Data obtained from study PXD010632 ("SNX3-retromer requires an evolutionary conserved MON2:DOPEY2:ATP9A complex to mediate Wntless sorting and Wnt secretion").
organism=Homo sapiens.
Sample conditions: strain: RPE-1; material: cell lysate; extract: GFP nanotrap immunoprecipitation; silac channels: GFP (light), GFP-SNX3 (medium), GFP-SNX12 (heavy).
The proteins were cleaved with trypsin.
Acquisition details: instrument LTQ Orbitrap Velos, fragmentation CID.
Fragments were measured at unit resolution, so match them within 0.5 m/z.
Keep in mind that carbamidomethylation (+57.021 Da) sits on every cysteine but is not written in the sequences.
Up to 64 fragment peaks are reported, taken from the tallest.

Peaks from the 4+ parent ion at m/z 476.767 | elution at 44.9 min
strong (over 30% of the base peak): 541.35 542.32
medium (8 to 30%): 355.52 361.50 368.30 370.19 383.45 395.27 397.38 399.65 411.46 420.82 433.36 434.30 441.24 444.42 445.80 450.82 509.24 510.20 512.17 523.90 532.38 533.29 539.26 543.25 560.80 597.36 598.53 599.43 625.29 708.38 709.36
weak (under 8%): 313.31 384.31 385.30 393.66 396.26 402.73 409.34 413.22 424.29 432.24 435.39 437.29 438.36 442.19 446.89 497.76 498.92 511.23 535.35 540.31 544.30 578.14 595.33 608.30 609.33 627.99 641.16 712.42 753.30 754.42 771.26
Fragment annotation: y2 = 313.31; y8++ = 434.30; y9++ = 498.92; y10++ = 542.32; b5 = 595.33; b6 = 708.38; b7++ = 411.46; b11++ = 598.53
Plausible peptides:
* GLK(+4)YELISETGGSHDK(+4)R(+6) 99%
PTMs: a SILAC label on K3, a SILAC label on K16 and a heavy SILAC label on R17
Chemical formula: C75[13C]6H124[2H]8N24O28
Calculated monoisotopic mass: 1903.0346 Da
Share of listed intensity explained: 25%
Bond coverage: 7 of 16
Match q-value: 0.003